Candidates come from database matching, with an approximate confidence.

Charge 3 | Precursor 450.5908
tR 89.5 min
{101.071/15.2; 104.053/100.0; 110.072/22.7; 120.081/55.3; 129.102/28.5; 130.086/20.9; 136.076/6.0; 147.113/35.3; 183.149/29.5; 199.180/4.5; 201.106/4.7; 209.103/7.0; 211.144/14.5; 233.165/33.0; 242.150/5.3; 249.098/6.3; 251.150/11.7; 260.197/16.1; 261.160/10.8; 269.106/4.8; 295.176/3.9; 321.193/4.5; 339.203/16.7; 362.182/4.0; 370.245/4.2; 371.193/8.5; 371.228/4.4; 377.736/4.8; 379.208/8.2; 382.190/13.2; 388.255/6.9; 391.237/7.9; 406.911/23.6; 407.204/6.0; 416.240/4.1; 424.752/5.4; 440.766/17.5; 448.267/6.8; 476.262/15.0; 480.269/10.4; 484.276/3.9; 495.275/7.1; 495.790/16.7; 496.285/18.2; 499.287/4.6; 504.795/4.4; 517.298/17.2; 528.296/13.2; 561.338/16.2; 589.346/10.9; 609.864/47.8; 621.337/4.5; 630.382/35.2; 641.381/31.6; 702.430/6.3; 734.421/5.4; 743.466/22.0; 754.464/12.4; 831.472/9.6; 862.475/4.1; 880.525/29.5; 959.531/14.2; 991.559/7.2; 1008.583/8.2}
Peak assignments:
y1 147.113
y2 260.197
y3 388.255
y4 517.298
y5 630.382
y6 743.466
y7 880.525
y7 2+ 440.766
y8 1008.583
y8 2+ 504.795
y9 2+ 561.338
y10 2+ 609.864
y10 3+ 406.911
y1-H2O 129.102
y1-NH3 130.086
y3-H2O 370.245
y3-NH3 371.228
y4-H2O 499.287
y8-NH3 991.559
y8-H2O 2+ 495.790
y8-NH3 2+ 496.285
a2 201.106
int. PL-CO 183.149
int. PL 211.144
int. LQ 242.150
int. HL 251.150
int. PLQ 339.203
int. LEQ 371.193
int. LQH 379.208
int. PLQH 476.262
int. LLEQ 484.276
int. PLQHL 589.346
int. PLQHLL 702.430
imm. Q 101.071
imm. M 104.053
imm. H 110.072
Top candidate: MPLQHLLEQIK
Confidence: 99%
Formula: C61H104N16O16S | Calculated monoisotopic mass: 1348.7537 Da | Error: -2.3 ppm | Intensity explained: 69% | Backbone bonds with an ion: 10 of 10 | From protein: Desmoplakin (DSP, P15924) | Position in protein: 409-419 | Measured neutral mass: 1348.751 Da | Stretches of unproven order: none

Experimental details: Species of origin: Homo sapiens. Conditions of this sample: material: saliva; clinical group: healthy; fraction: 6. Fragmentation | HCD.